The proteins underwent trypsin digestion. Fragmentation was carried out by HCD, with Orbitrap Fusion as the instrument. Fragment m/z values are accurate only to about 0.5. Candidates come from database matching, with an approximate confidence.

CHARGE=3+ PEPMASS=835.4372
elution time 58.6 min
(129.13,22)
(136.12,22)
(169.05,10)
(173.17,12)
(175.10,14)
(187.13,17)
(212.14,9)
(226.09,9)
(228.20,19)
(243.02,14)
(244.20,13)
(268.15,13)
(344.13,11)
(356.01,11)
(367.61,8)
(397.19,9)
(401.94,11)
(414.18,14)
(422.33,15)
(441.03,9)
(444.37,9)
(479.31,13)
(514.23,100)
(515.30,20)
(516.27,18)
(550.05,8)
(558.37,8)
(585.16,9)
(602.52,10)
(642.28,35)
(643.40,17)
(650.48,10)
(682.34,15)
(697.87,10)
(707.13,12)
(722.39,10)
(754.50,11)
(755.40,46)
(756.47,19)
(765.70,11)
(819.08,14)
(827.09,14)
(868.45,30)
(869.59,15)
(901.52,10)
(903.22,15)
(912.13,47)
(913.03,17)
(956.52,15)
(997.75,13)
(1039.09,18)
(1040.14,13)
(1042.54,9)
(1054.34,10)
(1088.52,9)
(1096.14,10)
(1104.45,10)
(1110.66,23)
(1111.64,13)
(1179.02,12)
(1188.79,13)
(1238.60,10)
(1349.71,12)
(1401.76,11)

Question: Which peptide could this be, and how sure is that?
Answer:
1. VSVQGPNPPVQYQNQLLQPNQR: 0.99

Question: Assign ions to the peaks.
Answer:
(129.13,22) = none
(136.12,22) = immonium Y
(169.05,10) = b2-H2O
(173.17,12) = none
(175.10,14) = y1
(187.13,17) = b2
(212.14,9) = none
(226.09,9) = none
(228.20,19) = none
(243.02,14) = none
(244.20,13) = none
(268.15,13) = b3-H2O
(344.13,11) = none
(356.01,11) = none
(367.61,8) = none
(397.19,9) = b4-NH3
(401.94,11) = none
(414.18,14) = b4
(422.33,15) = none
(441.03,9) = none
(444.37,9) = none
(479.31,13) = none
(514.23,100) = y4
(515.30,20) = y4 13C
(516.27,18) = none
(550.05,8) = none
(558.37,8) = none
(585.16,9) = none
(602.52,10) = none
(642.28,35) = y5
(643.40,17) = y5 13C
(650.48,10) = none
(682.34,15) = b7
(697.87,10) = b13++
(707.13,12) = none
(722.39,10) = none
(754.50,11) = none
(755.40,46) = y6
(756.47,19) = y6 13C
(765.70,11) = y12++
(819.08,14) = b15++
(827.09,14) = none
(868.45,30) = y7
(869.59,15) = y7 13C
(901.52,10) = none
(903.22,15) = none
(912.13,47) = y15++
(913.03,17) = none
(956.52,15) = none
(997.75,13) = none
(1039.09,18) = none
(1040.14,13) = none
(1042.54,9) = none
(1054.34,10) = none
(1088.52,9) = none
(1096.14,10) = none
(1104.45,10) = none
(1110.66,23) = y9
(1111.64,13) = y9 13C
(1179.02,12) = none
(1188.79,13) = none
(1238.60,10) = y10
(1349.71,12) = none
(1401.76,11) = y11

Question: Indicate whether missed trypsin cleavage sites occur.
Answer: None.

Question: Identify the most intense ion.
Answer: Peak at m/z 514.23, assigned y4: the last 4 residues (PNQR), charge 1+.